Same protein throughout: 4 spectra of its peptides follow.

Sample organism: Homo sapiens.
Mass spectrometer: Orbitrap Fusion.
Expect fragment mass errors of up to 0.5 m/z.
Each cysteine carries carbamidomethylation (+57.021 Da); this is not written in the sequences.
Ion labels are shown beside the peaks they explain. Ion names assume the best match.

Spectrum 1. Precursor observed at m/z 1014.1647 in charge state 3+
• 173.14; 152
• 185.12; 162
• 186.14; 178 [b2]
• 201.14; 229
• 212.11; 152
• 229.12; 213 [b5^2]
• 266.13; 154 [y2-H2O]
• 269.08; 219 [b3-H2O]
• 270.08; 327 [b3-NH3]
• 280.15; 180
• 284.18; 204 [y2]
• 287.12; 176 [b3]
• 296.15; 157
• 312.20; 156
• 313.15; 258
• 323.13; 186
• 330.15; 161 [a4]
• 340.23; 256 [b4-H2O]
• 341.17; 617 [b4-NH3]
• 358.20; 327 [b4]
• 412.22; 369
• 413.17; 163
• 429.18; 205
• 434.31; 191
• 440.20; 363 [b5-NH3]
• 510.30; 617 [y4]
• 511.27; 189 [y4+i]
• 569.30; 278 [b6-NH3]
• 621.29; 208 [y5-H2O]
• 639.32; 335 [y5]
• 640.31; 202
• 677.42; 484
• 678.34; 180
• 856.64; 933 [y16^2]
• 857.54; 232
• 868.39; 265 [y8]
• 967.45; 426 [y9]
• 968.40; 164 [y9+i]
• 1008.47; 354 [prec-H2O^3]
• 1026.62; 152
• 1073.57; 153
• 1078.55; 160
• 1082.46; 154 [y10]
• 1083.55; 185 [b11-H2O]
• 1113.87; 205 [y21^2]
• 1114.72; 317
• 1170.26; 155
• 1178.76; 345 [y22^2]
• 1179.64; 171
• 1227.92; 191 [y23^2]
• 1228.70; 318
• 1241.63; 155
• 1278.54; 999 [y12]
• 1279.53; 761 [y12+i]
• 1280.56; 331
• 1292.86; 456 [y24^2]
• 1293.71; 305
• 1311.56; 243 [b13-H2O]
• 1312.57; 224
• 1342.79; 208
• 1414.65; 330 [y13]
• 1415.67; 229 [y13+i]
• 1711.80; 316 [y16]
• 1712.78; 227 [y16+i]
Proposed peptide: QGTAVEVEAESLDPTVK(+8)PVDVGGDEPEEK(+8)
Estimated probability: 99%
Also possible: none found

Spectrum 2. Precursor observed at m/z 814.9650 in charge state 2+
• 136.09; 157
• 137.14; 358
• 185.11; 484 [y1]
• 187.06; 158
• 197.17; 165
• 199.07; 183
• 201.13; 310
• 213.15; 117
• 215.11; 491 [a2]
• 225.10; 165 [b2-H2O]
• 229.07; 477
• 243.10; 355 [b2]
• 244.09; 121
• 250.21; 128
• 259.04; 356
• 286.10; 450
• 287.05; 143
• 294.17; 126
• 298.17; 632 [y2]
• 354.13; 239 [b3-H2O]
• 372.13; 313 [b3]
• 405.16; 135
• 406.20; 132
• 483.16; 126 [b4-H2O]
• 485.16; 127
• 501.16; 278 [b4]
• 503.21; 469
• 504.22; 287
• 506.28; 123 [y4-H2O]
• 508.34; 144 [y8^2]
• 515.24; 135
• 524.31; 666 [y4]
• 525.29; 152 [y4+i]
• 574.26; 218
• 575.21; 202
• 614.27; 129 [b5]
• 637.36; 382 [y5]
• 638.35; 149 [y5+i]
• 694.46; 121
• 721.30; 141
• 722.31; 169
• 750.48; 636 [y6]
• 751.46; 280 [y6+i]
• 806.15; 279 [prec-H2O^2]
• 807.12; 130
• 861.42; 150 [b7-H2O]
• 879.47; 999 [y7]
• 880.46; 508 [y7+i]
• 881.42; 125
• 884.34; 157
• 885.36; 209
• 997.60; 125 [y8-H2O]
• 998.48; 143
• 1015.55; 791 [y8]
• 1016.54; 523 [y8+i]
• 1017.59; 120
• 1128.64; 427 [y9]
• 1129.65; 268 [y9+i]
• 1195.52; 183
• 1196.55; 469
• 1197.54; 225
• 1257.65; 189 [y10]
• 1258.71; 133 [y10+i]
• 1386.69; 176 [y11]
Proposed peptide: EIEELK(+8)ELLPEIR(+10)
Estimated probability: 99%
Also possible: none found

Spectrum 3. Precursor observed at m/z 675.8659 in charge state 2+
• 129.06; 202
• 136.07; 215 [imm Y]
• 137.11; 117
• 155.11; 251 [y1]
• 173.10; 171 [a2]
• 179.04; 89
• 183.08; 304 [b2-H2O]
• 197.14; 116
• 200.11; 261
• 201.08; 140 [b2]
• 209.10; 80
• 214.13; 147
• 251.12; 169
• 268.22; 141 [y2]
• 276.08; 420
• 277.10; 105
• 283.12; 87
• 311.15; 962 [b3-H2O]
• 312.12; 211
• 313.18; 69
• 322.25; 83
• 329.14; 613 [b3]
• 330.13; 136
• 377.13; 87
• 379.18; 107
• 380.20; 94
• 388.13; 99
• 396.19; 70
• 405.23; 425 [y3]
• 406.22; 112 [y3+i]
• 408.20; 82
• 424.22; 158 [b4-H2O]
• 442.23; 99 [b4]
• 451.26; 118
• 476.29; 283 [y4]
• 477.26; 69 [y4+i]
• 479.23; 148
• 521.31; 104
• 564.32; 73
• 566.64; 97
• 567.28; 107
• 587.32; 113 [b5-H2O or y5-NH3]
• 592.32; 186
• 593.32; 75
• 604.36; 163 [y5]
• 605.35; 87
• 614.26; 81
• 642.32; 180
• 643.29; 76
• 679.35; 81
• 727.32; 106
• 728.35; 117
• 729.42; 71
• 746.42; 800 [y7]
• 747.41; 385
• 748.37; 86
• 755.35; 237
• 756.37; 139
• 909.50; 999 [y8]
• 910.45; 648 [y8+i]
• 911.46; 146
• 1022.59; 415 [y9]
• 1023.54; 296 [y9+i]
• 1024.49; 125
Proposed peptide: EAQLYAAQAHLK(+8)
Estimated probability: 99%
Also possible: none found

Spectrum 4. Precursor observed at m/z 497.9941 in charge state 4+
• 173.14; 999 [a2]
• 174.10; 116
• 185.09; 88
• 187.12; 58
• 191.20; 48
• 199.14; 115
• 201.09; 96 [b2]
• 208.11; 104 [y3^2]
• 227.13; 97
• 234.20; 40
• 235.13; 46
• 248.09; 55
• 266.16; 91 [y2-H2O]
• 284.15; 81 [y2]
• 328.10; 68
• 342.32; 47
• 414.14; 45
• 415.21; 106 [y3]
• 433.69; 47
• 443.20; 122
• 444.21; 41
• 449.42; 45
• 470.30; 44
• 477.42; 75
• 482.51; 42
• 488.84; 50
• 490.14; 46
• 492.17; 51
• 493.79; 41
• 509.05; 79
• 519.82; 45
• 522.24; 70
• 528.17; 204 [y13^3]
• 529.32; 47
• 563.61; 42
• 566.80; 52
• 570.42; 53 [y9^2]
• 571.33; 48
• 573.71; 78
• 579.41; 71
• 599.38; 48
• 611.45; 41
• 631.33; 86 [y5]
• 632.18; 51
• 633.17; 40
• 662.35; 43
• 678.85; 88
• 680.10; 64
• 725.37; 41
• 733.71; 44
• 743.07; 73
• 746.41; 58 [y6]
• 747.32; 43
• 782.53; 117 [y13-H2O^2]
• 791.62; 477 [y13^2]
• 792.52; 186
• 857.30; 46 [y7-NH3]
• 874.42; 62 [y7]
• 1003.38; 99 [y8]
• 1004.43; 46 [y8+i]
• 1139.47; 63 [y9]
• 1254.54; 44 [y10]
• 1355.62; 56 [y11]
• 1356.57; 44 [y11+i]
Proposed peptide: SLAK(+8)PETDK(+8)EQDSEMEK(+8)
Estimated probability: 99%
Also possible: none found

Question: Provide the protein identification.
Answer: Nuclear autoantigenic sperm protein (NASP, P49321).

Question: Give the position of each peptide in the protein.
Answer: SLAKPETDKEQDSEMEK (164-180), QGTAVEVEAESLDPTVKPVDVGGDEPEEK (289-317), EAQLYAAQAHLK (536-547), EIEELKELLPEIR (638-650).

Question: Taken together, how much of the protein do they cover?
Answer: 71/788 residues (9%).